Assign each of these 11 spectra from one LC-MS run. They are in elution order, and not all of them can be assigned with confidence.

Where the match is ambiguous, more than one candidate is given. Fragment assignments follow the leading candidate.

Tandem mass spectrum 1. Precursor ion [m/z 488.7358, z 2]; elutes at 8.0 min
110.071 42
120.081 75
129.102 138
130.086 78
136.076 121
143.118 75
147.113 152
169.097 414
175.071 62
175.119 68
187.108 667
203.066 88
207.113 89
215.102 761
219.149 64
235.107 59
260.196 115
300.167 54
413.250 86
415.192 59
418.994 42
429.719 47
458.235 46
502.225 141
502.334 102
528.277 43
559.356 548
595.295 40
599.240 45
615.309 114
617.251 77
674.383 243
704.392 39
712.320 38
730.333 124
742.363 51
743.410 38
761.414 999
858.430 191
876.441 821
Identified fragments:
147.11	y1
458.24	y4
595.30	y5
742.36	y6
235.11	b2
129.10	y1-H2O
130.09	y1-NH3
207.11	a2
110.07	immonium H
120.08	immonium F
136.08	immonium Y
Suggested sequence: YAFHHSSK
Probability: 0.90
Other contenders: -
Species: Phaffia rhodozyma

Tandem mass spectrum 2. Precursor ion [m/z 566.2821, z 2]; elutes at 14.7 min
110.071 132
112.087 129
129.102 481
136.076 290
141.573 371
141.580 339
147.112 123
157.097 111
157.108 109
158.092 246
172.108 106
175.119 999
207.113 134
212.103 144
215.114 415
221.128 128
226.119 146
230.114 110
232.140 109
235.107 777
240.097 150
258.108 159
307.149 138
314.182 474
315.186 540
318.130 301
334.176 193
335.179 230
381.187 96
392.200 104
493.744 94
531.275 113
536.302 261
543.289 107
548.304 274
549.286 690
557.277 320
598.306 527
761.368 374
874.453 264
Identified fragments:
175.12	y1
598.31	y5
761.37	y6
381.19	y6++
874.45	y7
258.11	b2
157.11	y1-H2O
158.09	y1-NH3
240.10	b2-H2O
230.11	a2
557.28	p-H2O++
334.18	internal LYG
110.07	immonium H
112.09	immonium R-NH3
136.08	immonium Y
Suggested sequence: QELYGTQHR
Probability: 0.98
Other contenders: -
Species: Phaffia rhodozyma

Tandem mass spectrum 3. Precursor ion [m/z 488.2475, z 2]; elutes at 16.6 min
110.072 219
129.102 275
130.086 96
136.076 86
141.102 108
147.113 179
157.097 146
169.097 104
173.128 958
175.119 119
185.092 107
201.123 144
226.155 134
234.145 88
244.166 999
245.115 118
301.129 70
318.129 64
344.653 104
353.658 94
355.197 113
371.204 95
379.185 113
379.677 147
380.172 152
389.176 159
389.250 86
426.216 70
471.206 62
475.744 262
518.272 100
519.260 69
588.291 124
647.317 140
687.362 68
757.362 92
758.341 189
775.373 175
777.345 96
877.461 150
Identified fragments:
147.11	y1
234.15	y2
371.20	y3
518.27	y4
647.32	y5
775.37	y6
201.12	b2
129.10	y1-H2O
130.09	y1-NH3
757.36	y6-H2O
758.34	y6-NH3
379.19	y6-H2O++
379.68	y6-NH3++
173.13	a2
110.07	immonium H
Suggested sequence: SLQEFHSK
Probability: 0.99
Other contenders: -
Species: Phaffia rhodozyma

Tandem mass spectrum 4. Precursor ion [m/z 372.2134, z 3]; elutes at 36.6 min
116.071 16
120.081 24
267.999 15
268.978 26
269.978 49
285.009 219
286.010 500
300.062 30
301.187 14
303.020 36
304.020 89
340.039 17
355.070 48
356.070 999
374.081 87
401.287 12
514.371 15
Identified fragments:
120.08	immonium F
Suggested sequence: LFTSIHATPK
Probability: 0.60
Other contenders: -

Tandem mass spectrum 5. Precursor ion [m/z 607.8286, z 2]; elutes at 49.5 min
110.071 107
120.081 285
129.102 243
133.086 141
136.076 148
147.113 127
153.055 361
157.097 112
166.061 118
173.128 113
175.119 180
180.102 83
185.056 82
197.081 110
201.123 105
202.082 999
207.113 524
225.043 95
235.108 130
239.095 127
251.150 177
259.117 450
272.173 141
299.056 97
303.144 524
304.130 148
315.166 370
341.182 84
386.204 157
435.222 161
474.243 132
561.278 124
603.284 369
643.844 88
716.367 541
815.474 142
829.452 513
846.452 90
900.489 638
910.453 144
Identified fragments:
175.12	y1
474.24	y4
603.28	y5
716.37	y6
829.45	y7
900.49	y8
202.08	b2
315.17	b3
386.20	b4
185.06	b2-NH3
Suggested sequence: SNIALIENNAR
Probability: 0.99
Other contenders: -
Species: Phaffia rhodozyma

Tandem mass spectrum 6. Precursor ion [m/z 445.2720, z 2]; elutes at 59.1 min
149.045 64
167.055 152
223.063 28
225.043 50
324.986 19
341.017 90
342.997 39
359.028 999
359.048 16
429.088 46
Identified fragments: none made
Suggested sequence: SSALSLALK
Probability: 0.60
Other contenders: -

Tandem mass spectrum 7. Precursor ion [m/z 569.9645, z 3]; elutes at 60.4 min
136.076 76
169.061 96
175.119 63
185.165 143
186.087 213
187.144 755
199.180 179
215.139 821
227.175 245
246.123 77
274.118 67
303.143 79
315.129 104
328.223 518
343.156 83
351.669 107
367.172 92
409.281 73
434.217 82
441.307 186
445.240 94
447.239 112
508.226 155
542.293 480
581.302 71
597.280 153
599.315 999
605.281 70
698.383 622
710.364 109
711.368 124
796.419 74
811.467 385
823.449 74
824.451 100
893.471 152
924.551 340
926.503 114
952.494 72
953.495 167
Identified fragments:
796.42	y7
893.47	y8
447.24	y8++
508.23	b5
605.28	b6
303.14	b6++
351.67	b7++
343.16	b7-NH3++
Suggested sequence: AANHNPPIPSSTFNLK
Probability: 0.90
Other contenders: -
Species: Phaffia rhodozyma
Probable second peptide in the scan: TIILVGPPGSGK/2 at m/z 569.85, with b2 215.14, b3 328.22, b4 441.31, y5 445.24, y6 542.29, y7 599.32, y8 698.38, y9 811.47, y10 924.55

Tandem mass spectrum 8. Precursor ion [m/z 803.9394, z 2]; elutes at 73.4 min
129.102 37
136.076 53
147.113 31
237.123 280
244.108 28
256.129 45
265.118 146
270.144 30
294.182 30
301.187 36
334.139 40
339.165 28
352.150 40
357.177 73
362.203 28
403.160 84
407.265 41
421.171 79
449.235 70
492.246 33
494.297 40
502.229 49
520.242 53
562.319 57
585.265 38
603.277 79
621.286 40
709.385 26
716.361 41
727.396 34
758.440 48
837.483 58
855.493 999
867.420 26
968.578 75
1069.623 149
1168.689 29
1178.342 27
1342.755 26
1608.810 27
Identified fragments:
147.11	y1
362.20	y3
449.24	y4
562.32	y5
758.44	y7
855.49	y8
968.58	y9
1069.62	y10
1168.69	y11
1342.76	y13
265.12	b2
352.15	b3
129.10	y1-H2O
837.48	y8-H2O
334.14	b3-H2O
421.17	b4-H2O
520.24	b5-H2O
621.29	b6-H2O
237.12	a2
294.18	internal PPV
407.27	internal IPPV
494.30	internal PPVIS
136.08	immonium Y
Suggested sequence: TYSSVTIPPVISSQK
Probability: 0.99
Other contenders: -
Species: Phaffia rhodozyma

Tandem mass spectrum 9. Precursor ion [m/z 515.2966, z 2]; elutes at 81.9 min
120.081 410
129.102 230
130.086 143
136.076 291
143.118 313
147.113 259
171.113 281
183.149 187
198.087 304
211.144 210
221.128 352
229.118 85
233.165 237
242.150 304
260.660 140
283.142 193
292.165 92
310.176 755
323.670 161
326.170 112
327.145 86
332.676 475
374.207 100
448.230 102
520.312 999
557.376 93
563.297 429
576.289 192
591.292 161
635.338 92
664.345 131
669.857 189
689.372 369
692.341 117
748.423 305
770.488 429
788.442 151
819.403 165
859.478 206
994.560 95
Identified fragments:
448.23	y3
576.29	y4
689.37	y5
788.44	y6
859.48	y7
171.11	b2
242.15	b3
143.12	a2
Suggested sequence: GLAVLQWSR
Probability: 0.99
Other contenders: -
Species: Phaffia rhodozyma

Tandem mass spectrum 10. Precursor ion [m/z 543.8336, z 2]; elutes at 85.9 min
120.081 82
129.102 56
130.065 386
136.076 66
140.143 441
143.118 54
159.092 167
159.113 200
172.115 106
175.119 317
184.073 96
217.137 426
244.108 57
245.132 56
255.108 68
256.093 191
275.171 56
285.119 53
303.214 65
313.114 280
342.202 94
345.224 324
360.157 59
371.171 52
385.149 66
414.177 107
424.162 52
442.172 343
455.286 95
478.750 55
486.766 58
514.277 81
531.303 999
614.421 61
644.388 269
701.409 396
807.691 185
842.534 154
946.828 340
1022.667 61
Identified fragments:
275.17	y2
614.42	y5
842.53	y7
245.13	b2
360.16	b3
129.10	y1-H2O
217.14	a2
Suggested sequence: MIDIILLQK
Probability: 0.90
Other contenders: -
Species: Phaffia rhodozyma

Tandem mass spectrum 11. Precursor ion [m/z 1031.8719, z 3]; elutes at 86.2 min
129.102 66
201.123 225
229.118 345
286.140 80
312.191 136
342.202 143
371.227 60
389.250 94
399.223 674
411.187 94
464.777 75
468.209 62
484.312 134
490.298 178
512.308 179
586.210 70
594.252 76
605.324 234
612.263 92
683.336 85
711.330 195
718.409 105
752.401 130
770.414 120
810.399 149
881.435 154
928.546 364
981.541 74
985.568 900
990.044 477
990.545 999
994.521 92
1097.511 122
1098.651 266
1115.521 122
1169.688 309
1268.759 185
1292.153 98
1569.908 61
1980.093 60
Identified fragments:
389.25	y2
490.30	y3
605.32	y4
718.41	y5
928.55	y7
464.78	y7++
985.57	y8
1098.65	y9
1169.69	y10
1268.76	y11
990.04	y19++
229.12	b2
342.20	b3
399.22	b4
512.31	b5
1115.52	b12
129.10	y1-H2O
881.44	b10-H2O
1097.51	b12-H2O
201.12	a2
371.23	a4
484.31	a5
411.19	internal SEPP
468.21	internal PPSEG
990.55	y19++ isotope
Suggested sequence: DLLGIGGSEGSEPPSEGSGVVAIGPLIDTK(gg)K
Probability: 0.90
Other contenders: -
Species: Phaffia rhodozyma

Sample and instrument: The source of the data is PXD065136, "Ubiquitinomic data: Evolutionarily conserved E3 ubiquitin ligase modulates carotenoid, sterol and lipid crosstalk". Sample from Phaffia rhodozyma. The sample: strain: CBS 6938; material: cells; time: 12 h culture; extract: K-ε-GG ubiquitin remnant peptide enrichment. Protease used: trypsin. The measurements used Q Exactive HF-X as the mass spectrometer and HCD for fragmentation.